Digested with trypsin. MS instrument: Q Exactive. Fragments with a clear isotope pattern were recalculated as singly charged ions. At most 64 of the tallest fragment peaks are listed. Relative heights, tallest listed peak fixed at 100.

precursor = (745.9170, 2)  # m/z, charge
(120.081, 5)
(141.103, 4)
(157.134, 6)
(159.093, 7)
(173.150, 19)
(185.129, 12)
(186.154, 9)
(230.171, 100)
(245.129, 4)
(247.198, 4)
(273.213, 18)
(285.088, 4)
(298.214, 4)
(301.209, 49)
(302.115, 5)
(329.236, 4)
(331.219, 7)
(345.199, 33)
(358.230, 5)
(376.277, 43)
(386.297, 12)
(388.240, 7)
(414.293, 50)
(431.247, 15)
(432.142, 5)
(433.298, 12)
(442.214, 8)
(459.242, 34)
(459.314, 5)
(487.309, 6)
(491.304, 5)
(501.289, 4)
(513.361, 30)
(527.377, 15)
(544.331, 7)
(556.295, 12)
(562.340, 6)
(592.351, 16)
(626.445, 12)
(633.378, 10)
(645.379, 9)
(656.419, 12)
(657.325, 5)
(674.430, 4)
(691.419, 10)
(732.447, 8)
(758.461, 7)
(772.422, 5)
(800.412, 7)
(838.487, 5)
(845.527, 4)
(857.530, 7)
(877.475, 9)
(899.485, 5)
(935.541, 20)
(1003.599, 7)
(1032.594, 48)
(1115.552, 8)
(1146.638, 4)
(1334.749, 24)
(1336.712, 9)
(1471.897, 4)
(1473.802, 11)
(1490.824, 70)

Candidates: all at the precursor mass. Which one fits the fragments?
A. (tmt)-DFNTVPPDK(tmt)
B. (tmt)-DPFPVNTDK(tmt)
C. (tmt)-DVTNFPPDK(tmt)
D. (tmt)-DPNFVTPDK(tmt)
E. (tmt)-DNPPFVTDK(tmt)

E

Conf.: 99%
Marked peaks:
immonium F: 120.081
whole tag: 230.171
b1: 345.199
y1: 376.277
a2: 431.247
b2-NH3: 442.214
b2: 459.242
y2: 491.304
b3: 556.295
y3: 592.351
internal PPFVTD: 657.325
y4: 691.419
a5: 772.422
b5: 800.412
y5: 838.487
b6: 899.485
y6: 935.541
y7: 1032.594
b8: 1115.552
y8: 1146.638
p: 1490.824